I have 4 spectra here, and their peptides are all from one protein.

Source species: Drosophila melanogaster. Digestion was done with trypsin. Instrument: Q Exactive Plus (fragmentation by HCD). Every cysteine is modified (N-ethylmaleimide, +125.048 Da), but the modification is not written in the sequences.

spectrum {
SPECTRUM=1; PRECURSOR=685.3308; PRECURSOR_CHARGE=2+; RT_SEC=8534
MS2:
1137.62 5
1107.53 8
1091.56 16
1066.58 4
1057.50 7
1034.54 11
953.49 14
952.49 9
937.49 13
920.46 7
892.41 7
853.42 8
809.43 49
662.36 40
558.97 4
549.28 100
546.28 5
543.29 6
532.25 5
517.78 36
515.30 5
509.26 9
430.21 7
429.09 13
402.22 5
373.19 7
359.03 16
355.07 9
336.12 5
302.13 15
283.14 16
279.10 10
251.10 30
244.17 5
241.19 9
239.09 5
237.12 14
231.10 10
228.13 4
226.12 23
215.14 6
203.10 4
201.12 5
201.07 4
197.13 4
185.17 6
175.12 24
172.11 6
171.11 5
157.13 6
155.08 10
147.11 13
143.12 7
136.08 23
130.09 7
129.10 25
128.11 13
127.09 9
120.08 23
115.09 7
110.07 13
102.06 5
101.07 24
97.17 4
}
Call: DYGPQFLPNYR, 0.99
Ion assignments: [(101.07, "imm. Q"), (120.08, "imm. F"), (127.09, "GP-CO internal"), (136.08, "imm. Y"), (155.08, "GP internal"), (175.12, "y1"), (226.12, "PQ internal"), (251.10, "a2"), (279.10, "b2"), (283.14, "GPQ internal"), (336.12, "b3"), (373.19, "PQF internal"), (430.21, "GPQF internal"), (509.26, "y8-NH3^2"), (517.78, "y8^2"), (532.25, "y4-NH3"), (546.28, "y9^2"), (549.28, "y4"), (662.36, "y5"), (809.43, "y6"), (920.46, "y7-NH3"), (937.49, "y7"), (1034.54, "y8"), (1091.56, "y9")]

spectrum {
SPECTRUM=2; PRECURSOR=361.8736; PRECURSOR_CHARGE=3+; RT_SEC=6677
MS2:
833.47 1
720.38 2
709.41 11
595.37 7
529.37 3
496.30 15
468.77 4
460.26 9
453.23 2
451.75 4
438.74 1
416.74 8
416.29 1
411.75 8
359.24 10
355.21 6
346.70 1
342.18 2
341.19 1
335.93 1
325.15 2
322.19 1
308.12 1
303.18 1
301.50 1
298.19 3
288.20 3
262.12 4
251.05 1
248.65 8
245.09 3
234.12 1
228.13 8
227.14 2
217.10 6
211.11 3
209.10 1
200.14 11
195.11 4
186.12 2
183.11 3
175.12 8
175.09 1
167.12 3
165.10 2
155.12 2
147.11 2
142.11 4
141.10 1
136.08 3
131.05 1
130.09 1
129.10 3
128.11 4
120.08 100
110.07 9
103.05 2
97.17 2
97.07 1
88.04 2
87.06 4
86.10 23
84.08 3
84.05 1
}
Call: FNLNVHALR, 0.99
Ion assignments: [(86.10, "imm. L/I"), (87.06, "imm. N"), (110.07, "imm. H"), (120.08, "imm. F"), (175.12, "y1"), (200.14, "NL-CO internal"), (209.10, "HA internal"), (228.13, "NL internal"), (234.12, "a2"), (245.09, "b2-NH3"), (248.65, "y4^2"), (262.12, "b2"), (288.20, "y2"), (298.19, "y5^2"), (322.19, "HAL internal"), (342.18, "NLN internal"), (346.70, "y6-NH3^2"), (355.21, "y6^2"), (359.24, "y3"), (411.75, "y7^2"), (460.26, "y8-NH3^2"), (468.77, "y8^2"), (496.30, "y4"), (595.37, "y5"), (709.41, "y6")]

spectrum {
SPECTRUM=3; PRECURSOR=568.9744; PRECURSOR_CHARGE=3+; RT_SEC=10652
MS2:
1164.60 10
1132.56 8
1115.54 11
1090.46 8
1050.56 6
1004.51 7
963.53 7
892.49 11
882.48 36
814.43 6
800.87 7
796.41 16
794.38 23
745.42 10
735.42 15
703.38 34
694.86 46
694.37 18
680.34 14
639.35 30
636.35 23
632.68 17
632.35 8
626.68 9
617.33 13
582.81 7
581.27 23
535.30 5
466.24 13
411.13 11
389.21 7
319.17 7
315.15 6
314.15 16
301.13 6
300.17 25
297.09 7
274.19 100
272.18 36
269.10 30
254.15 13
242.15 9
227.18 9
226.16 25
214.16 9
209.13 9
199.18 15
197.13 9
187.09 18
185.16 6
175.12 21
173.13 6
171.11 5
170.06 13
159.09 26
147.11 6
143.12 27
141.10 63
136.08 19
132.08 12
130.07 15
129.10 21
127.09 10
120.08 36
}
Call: LWQLNSAFKLDDVR, 0.99
Ion assignments: [(120.08, "imm. F"), (159.09, "imm. W"), (175.12, "y1"), (214.16, "QL-CO internal"), (242.15, "QL internal"), (272.18, "a2"), (274.19, "y2"), (300.17, "b2"), (315.15, "WQ internal"), (389.21, "y3"), (582.81, "y10^2"), (617.33, "y5"), (639.35, "y11^2"), (694.37, "y12-H2O^2"), (694.86, "y12-NH3^2"), (703.38, "y12^2"), (745.42, "y6"), (796.41, "y13^2"), (892.49, "y7"), (963.53, "y8"), (1050.56, "y9"), (1164.60, "y10")]

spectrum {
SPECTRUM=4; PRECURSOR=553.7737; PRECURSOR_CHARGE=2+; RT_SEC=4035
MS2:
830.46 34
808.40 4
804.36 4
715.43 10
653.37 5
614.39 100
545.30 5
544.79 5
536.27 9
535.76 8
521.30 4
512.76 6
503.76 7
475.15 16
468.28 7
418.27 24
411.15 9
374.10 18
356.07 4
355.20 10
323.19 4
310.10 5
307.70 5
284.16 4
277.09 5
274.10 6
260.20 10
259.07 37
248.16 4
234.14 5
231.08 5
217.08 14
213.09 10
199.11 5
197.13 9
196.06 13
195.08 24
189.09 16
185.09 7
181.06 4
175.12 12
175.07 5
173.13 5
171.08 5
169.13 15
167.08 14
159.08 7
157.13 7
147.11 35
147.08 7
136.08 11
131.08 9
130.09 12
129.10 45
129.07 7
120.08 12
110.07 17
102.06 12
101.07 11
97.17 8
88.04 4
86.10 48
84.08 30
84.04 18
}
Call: EM[Oxidation]DTPVSAIK, 0.99
Ion assignments: [(84.04, "imm. E-H2O"), (84.08, "imm. K-NH3"), (86.10, "imm. L/I"), (88.04, "imm. D"), (102.06, "a1"), (129.10, "y1-H2O"), (130.09, "y1-NH3"), (131.08, "SA-CO internal"), (147.11, "y1"), (159.08, "SA internal"), (169.13, "PV-CO internal"), (189.09, "DT-CO internal"), (197.13, "PV internal"), (199.11, "TP internal"), (213.09, "b2-CH4SO"), (217.08, "DT internal"), (259.07, "b2-H2O"), (260.20, "y2"), (277.09, "b2"), (284.16, "PVS internal"), (307.70, "y6^2"), (355.20, "PVSA internal"), (374.10, "b3-H2O"), (418.27, "y4"), (468.28, "PVSAI internal"), (475.15, "b4-H2O"), (614.39, "y6"), (715.43, "y7"), (830.46, "y8")]

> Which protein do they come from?
Tumor-supressor protein (l(3)mbt, O76931).

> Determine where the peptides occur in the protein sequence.
FNLNVHALR (1156-1164), DYGPQFLPNYR (1272-1282), LWQLNSAFKLDDVR (1283-1296), EMDTPVSAIK (1389-1398).

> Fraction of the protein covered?
Coverage = 44/1477 residues = 3%.